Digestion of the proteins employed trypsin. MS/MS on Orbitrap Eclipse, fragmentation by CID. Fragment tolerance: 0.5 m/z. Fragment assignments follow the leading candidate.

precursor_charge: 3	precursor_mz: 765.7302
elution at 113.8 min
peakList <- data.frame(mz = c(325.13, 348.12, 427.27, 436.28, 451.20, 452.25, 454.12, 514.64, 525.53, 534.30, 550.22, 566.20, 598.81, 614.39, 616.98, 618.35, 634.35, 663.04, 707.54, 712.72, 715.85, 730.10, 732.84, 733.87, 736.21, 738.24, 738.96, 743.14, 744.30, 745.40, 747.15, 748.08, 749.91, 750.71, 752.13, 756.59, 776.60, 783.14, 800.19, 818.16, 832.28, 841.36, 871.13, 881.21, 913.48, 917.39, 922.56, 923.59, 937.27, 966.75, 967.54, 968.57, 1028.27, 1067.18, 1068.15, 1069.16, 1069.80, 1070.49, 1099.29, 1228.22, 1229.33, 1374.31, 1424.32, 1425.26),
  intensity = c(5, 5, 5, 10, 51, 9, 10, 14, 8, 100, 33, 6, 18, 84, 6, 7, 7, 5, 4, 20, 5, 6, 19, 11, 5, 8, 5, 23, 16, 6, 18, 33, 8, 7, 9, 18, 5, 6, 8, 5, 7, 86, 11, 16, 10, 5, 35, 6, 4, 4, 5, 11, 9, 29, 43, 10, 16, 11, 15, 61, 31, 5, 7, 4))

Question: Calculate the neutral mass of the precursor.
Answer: Applying (m/z − 1.00728) × 3 yields 2294.169 Da.

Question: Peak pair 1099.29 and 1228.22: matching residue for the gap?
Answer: Peak-to-peak difference 128.93; matches glutamate (E), residue mass 129.04.

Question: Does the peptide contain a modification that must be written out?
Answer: Yes. To report: a TMTpro tag on the N-terminus, oxidation on M1 and a TMTpro tag on K14.

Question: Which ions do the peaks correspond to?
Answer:
| m/z | ion |
|---|---|
| 451.20 | y1 +K(tmtpro) |
| 743.14 | y3 +EY |
| 871.13 | y4 +Q |
| 436.28 | y4^2 |
| 1067.18 | y6 +PV |
| 534.30 | y6^2 |
| 598.81 | y7^2 +E |
| 634.35 | y8^2 +A |
| 707.54 | y9^2 +F |
| 752.13 | b4 |
| 881.21 | b5 +E |
| 1028.27 | b6 +F |
| 514.64 | b6^2 |
| 1099.29 | b7 +A |
| 550.22 | b7^2 |
| 1228.22 | b8 +E |
| 663.04 | b9^2 +P |
| 1424.32 | b10 +V |
| 712.72 | b10^2 |
| 776.60 | b11^2 +Q |
| 841.36 | b12^2 +E |
| 832.28 | b12-18^2 |
| 614.39 | y2 or b8^2 |
| 922.56 | y13^2 or b13^2 |
| 452.25 | y1 M+1 |
| 1229.33 | b8 M+1 |
| 1425.26 | b10 M+1 |

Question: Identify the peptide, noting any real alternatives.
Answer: {"(tmtpro)-M(ox)SNVEFAEPVQEYK(tmtpro)": "99%"}

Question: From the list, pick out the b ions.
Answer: b4, b5, b6, b7, b8, b9, b10, b11 and b12.

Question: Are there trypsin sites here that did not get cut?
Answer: No.

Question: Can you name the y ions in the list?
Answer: y1, y3, y4, y6, y7, y8 and y9.